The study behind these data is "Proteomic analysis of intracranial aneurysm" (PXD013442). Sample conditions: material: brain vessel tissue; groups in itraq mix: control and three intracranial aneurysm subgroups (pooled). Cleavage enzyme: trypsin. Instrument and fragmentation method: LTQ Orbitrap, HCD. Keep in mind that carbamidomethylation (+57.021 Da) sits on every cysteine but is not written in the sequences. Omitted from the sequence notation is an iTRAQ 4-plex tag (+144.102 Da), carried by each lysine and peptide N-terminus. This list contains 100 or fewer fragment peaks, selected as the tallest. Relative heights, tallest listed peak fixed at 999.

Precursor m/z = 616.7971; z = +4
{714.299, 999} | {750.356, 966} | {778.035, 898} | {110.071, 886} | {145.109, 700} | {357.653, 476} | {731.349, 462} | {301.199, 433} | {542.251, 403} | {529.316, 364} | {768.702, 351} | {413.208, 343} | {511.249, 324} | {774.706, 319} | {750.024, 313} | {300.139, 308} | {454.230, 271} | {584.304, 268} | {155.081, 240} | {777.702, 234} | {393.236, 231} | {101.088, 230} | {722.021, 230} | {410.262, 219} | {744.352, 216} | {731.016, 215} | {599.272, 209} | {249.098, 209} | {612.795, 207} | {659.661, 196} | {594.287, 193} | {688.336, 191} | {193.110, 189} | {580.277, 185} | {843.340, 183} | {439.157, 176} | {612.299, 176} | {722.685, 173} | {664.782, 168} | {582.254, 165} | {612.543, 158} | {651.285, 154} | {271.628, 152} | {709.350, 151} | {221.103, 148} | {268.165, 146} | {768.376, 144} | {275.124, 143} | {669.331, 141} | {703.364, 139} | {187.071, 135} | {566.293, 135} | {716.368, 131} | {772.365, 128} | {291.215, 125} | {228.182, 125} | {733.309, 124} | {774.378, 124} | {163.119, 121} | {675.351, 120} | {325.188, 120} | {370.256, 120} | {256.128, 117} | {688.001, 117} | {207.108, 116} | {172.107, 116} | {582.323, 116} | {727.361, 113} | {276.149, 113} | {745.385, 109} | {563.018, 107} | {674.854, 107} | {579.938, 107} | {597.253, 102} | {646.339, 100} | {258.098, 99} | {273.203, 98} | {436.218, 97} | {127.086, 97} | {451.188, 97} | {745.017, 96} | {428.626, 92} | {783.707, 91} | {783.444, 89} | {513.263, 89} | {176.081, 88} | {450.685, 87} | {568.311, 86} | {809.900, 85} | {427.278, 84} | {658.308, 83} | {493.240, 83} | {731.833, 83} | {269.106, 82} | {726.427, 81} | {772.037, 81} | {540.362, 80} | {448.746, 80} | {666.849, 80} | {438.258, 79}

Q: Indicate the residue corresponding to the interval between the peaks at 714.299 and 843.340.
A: The peaks are 129.041 apart, matching glutamate (E) with residue mass 129.043.

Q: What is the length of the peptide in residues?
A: Residues: 21.

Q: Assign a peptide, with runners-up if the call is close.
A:
1. MHEGDEGPGHHHKPGLGEGTP (high)

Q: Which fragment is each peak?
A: 727.361 y8; 276.149 b1 +M; 413.208 b2 +H; 207.108 b2 2+; 542.251 b3 +E; 271.628 b3 2+; 599.272 b4 +G; 300.139 b4 2+; 714.299 b5 +D; 357.653 b5 2+; 843.340 b6 +E; 450.685 b7 2+ +G; 664.782 b11 2+; 733.309 b12 2+ +H; 579.938 b13 3+ +K; 688.001 b17 3+; 731.016 b18 3+ +E; 750.024 b19 3+ +G; 783.707 b20 3+ +T; 256.128 y3-H2O; 709.350 y8-H2O; 612.543 precursor-NH3 4+; 268.165 int(PGL); 325.188 int(PGLG); 427.278 int(KPG); 439.157 int(HEGD); 454.230 int(PGLGE); 511.249 int(PGLGEG); 540.362 int(KPGL); 110.071 H immonium; 145.109 whole tag; 451.188 b7 2+ 13C; 580.277 b13 3+ 13C; 612.795 precursor-NH3 4+ 13C; 688.336 b17 3+ 13C; 731.349 b18 3+ 13C

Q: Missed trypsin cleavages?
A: Count: 0.

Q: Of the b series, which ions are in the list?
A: b1, b2, b3, b4, b5, b6, b7, b11, b12, b13, b17, b18, b19 and b20.

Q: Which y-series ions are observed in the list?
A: y8.

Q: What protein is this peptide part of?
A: Protein S100-A9 (S100A9, P06702), residues 94 to 114.